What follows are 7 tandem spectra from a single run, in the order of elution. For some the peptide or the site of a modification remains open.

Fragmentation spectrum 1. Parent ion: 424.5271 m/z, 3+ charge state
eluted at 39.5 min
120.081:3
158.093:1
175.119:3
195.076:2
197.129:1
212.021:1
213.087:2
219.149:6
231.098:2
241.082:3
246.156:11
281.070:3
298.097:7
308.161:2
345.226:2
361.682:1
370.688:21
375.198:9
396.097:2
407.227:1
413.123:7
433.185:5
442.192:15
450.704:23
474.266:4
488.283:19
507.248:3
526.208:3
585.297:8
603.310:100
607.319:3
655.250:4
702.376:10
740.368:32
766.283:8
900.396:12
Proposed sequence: EEIC(+57.02)HDLEAR (very strong)
Modified residues: carbamidomethylation on C4 | Elemental formula: C51H82N16O20S | Error: -1.4 ppm | Share of listed intensity explained: 85% | Bonds covered: 8 of 9 | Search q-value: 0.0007 | Protein's organism: Homo sapiens | Neutral mass: 1270.559 Da | Peptide ends: one end was not made by the enzyme
Annotation: 158.09 y1-NH3, 175.12 y1, 231.10 a2, 241.08 b2-H2O, 246.16 y2, 298.10 int C(+57.02)H, 361.68 y6-H2O++, 370.69 y6++, 375.20 y3, 413.12 int C(+57.02)HD, 442.19 y7-NH3++, 450.70 y7++, 488.28 y4, 507.25 y8++, 526.21 int IC(+57.02)HD, 585.30 y5-H2O, 603.31 y5, 740.37 y6, 766.28 b6-H2O, 900.40 y7

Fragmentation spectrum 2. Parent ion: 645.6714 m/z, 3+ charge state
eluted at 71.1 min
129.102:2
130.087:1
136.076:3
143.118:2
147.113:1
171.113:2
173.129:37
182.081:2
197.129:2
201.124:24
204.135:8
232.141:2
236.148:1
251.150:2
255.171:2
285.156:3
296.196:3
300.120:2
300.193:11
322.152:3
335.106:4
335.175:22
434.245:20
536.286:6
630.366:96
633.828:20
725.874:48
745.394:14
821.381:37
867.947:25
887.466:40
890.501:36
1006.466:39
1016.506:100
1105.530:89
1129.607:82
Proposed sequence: SLVANPSHLEAADPVVMGK (very strong)
Modified residues: none | Elemental formula: C84H139N23O27S | Error: -0.4 ppm | Share of listed intensity explained: 61% | Bonds covered: 12 of 18 | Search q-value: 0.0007 | Protein's organism: Homo sapiens | Neutral mass: 1933.992 Da | Peptide ends: one end was not made by the enzyme
Annotation: 129.10 y1-H2O, 130.09 y1-NH3, 143.12 int VA-CO, 147.11 y1, 171.11 int VA, 173.13 a2, 197.13 int PV, 201.12 b2, 204.14 y2, 251.15 int HL, 285.16 int VAN, 296.20 int PVV, 300.19 b3, 322.15 int PSH, 335.18 y3, 434.25 y4, 630.37 y6, 633.83 y12++, 725.87 y14++, 745.39 y7, 867.95 y17++, 887.47 y9, 1016.51 y10

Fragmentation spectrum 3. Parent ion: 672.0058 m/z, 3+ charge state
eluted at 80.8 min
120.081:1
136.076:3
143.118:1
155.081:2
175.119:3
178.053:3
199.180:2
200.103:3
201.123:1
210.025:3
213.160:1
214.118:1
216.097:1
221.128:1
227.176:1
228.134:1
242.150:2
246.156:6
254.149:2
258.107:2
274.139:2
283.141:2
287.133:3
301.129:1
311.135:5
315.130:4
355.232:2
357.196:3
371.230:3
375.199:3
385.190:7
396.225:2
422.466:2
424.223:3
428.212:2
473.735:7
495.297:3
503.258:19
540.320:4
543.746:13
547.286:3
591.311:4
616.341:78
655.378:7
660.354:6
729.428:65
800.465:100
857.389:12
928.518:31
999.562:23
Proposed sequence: GPMVSAQESQAQAILQQ(+0.98)AR (strong) or GPMVSAQESQAQAILQ(+0.98)QAR (very weak)
The peaks do not settle the modification site.
Modified residues: deamidation on Q17 | Elemental formula: C83H140N26O30S | Error: +0.3 ppm | Share of listed intensity explained: 77% | Bonds covered: 11 of 18 | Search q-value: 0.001 | Protein's organism: Homo sapiens | Neutral mass: 2012.996 Da
Annotation for the first candidate: 155.08 b2, 175.12 y1, 199.18 int IL-CO, 200.10 int AQ, 216.10 int SQ, 227.18 int IL, 242.15 int LQ, 246.16 y2, 258.11 int QE, 287.13 int SAQ, 355.23 int ILQ, 357.20 a4, 375.20 y3, 385.19 b4, 503.26 y4, 616.34 y5, 729.43 y6, 800.47 y7, 928.52 y8, 999.56 y9

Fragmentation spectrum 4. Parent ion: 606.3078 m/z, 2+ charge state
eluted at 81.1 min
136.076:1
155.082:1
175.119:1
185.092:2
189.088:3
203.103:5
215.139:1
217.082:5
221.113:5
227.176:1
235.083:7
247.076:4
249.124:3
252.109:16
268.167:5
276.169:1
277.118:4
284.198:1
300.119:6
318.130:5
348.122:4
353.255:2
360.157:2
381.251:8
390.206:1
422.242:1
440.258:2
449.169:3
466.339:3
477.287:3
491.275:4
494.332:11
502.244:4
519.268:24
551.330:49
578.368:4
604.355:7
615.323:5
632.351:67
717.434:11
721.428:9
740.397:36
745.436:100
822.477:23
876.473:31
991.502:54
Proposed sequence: NHPGLLLMDTT (very strong)
Modified residues: none | Elemental formula: C52H86N14O17S | Error: -0.5 ppm | Share of listed intensity explained: 70% | Bonds covered: 6 of 10 | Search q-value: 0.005 | Protein's organism: Homo sapiens | Neutral mass: 1210.601 Da | Peptide ends: one end was not made by the enzyme
Annotation: 155.08 int PG, 189.09 int DT-CO, 203.10 y2-H2O, 217.08 int DT, 221.11 y2, 227.18 int LL, 235.08 b2-NH3, 247.08 int MD, 252.11 b2, 268.17 int PGL, 284.20 int GLL, 318.13 y3-H2O, 348.12 int MDT, 360.16 int LMD, 381.25 int PGLL, 449.17 y4-H2O, 491.28 a5, 494.33 int PGLLL, 502.24 b5-NH3, 519.27 b5, 604.36 a6, 615.32 b6-NH3, 632.35 b6, 745.44 b7, 876.47 b8, 991.50 b9

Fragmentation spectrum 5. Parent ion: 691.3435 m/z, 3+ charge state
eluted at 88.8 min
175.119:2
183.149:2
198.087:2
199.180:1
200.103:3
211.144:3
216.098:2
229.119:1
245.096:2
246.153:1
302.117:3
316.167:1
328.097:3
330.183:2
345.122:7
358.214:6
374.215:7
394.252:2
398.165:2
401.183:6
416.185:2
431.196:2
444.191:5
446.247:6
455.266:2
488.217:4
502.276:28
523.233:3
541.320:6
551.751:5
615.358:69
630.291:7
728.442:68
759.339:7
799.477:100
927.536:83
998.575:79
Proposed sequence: (+43.01)-GPM(+15.99)VSAQESQAQAILQQAR (moderate) or (+43.01)-GP(+15.99)MVSAQESQAQAILQQAR (very weak)
The peaks do not settle the modification site.
Neutral mass: 2071.009 Da
Annotation for the first candidate: 175.12 y1, 198.09 b2, 200.10 int AQ, 216.10 int SQ, 245.10 int PM(+15.99), 246.15 y2, 345.12 b3, 374.22 y3, 431.20 int PM(+15.99)VS, 444.19 b4, 502.28 y4, 615.36 y5, 630.29 int PM(+15.99)VSAQ, 728.44 y6, 799.48 y7, 927.54 y8, 998.58 y9

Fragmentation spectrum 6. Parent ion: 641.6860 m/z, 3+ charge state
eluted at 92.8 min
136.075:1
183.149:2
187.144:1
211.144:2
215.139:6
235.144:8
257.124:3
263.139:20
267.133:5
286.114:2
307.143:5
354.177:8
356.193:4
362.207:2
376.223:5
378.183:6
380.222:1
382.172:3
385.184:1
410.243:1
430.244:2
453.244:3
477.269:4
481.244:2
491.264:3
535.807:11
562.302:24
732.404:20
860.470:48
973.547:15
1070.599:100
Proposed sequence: GGNGIVGAQVPLGAGIALAC(+57.02)K (strong)
Modified residues: carbamidomethylation on C20 | Elemental formula: C83H143N25O25S | Error: -2.4 ppm | Share of listed intensity explained: 78% | Bonds covered: 9 of 20 | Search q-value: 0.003 | Protein's organism: Homo sapiens | Neutral mass: 1922.036 Da | Peptide ends: one end was not made by the enzyme
Annotation: 183.15 int PL-CO, 211.14 int PL, 257.12 int GAQ, 286.11 b4, 307.14 y2, 356.19 int VGAQ, 378.18 y3, 382.17 b5-NH3, 481.24 b6-NH3, 491.26 y4, 535.81 y11++, 562.30 y5, 732.40 y7, 860.47 y9, 973.55 y10, 1070.60 y11

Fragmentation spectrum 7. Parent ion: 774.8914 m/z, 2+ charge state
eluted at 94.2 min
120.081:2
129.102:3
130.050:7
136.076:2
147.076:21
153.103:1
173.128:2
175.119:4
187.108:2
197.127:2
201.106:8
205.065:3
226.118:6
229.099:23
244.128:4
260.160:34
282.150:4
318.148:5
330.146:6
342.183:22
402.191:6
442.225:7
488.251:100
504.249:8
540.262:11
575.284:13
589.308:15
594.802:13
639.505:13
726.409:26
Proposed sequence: SVGM(+15.99)IAGGTGITPMLQ (very strong)
Modified residues: oxidation on M4 | Elemental formula: C65H113N17O22S2 | Error: -0.3 ppm | Share of listed intensity explained: 75% | Bonds covered: 8 of 15 | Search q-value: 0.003 | Protein's organism: Homo sapiens | Neutral mass: 1547.768 Da | Peptide ends: one end was not made by the enzyme
Annotation: 130.05 y1-NH3, 147.08 y1, 187.11 b2, 201.11 int PM-CO, 205.07 int GM(+15.99), 226.12 b3-H2O, 229.10 int PM, 244.13 b3, 260.16 y2, 318.15 int GM(+15.99)I, 330.15 int TPM, 342.18 int PML, 488.25 y4, 504.25 b5, 575.28 b6, 589.31 y5

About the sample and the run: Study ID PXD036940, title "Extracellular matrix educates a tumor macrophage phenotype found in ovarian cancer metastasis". This sample is of Homo sapiens origin. Experimental condition: clinical group: ovarian cancer metastasis; extract: ECM enrichment, urea solubilization, trypsin digest. The protease here was trypsin. Instrument used: Q Exactive.